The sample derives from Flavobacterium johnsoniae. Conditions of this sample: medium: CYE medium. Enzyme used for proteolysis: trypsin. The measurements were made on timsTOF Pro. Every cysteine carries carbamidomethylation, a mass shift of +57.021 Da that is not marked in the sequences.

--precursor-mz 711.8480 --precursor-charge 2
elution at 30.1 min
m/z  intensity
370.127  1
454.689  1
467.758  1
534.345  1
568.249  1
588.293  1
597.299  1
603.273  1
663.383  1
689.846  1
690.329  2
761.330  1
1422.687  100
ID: TEEERDEVFIR [0.90]
PTMs: none
Chemical formula: C60H95N17O23
Precursor mass error: +1.9 ppm
Intensity explained: 92%
Bond coverage: 4 of 10
Neutral mass: 1421.681 Da
Order not shown by the fragments: T1-E4, R5-D6, V8-F9, I10-R11
What each peak is: 1422.687 = precursor, 467.758 = y7^2, 534.345 = y4, 568.249 = b9^2, 663.383 = y5, 588.293 = y9-17^2